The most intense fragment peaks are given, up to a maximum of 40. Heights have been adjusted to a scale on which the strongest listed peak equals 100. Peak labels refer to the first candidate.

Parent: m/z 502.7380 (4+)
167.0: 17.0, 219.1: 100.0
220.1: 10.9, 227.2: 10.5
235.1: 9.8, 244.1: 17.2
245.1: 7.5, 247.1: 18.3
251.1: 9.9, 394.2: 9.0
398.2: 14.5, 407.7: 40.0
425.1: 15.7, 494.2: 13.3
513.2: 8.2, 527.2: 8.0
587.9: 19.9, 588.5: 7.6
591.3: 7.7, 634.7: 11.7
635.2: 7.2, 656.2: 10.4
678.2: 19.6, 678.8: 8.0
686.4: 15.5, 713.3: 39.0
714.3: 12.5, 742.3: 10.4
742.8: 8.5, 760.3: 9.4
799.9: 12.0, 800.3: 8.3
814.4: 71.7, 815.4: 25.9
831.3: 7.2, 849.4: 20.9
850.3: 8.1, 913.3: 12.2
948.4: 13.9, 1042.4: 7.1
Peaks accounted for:
* 398.2 = y3 +H(cam)GK
* 527.2 = y4 +E
* 656.2 = y5 +E
* 713.3 = y6 +G
* 814.4 = y7 +T
* 407.7 = y7^2
* 913.3 = y8 +V
* 1042.4 = y9 +E
* 634.7 = y11^2 +PE
* 678.2 = y12^2 +S
* 742.3 = y13^2 +K
* 799.9 = y14^2 +D
* 587.9 = y15^3 +Y
* 247.1 = b2 +FV
* 948.4 = b8-18
* 219.1 = a2
* 714.3 = y6 13C
* 815.4 = y7 13C
Top candidate: FVYDKSPEEVTGEEH(cam)GK
Probability: 0.60
Not ruled out: FVYDKSPEEVTGEEHGK(cam) (0.10)
Same sequence; the site is what is uncertain.

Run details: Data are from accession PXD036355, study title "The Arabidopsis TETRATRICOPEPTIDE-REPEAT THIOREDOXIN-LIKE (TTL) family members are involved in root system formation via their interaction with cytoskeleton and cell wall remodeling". Organism of origin: Arabidopsis thaliana. Sample conditions: material: seedlings (2-week-old); extract: anti-GFP immunoprecipitate. The sample was digested using trypsin. MS/MS acquired on Orbitrap Fusion. The fragment scans are low resolution (about ±0.5 m/z).